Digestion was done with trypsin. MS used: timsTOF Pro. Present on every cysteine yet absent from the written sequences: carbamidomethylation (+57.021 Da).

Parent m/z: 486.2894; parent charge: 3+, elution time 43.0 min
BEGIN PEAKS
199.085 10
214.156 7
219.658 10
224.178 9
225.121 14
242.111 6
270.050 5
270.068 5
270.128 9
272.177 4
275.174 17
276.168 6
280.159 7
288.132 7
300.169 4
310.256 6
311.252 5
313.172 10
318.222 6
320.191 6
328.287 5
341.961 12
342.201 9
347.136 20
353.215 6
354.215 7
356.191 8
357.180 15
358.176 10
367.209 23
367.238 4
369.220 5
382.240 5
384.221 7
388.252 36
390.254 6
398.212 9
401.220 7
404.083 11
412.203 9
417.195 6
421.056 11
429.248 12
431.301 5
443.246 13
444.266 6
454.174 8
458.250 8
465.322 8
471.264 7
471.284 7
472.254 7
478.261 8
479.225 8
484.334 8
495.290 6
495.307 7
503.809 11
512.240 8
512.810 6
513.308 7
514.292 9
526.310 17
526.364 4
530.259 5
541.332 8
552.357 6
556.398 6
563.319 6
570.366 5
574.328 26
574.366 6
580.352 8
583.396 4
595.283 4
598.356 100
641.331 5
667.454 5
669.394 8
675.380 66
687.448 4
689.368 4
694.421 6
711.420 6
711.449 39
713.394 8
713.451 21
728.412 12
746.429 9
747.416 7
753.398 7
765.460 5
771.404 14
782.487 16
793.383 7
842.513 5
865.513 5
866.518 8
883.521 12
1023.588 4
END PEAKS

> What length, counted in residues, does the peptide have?
Residues: 13.

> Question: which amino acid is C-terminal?
K = lysine.

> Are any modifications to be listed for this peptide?
None to report.

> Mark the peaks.
- 275.17: y3+
- 388.25: y4+
- 574.33: y5+
- 675.38: y6+
- 746.43: y7+
- 598.36: b5+
- 711.45: b6+
- 782.49: b7+
- 883.52: b8+
- 728.41: y7-H2O+
- 224.18: b2-H2O+
- 353.22: b3-NH3+
- 465.32: b4-H2O+
- 580.35: b5-H2O+
- 694.42: b6-NH3+
- 765.46: b7-NH3+
- 865.51: b8-H2O+
- 526.31: b9-H2O++
- 342.20: int. LDL
- 357.18: int. QLD
- 401.22: int. TWL
- 472.25: int. LATW

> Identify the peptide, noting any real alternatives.
KIQLDLATWLAGK
Assignment confidence: firm

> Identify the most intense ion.
m/z 598.356 is b5+: the first 5 residues (KIQLD), charge 1+.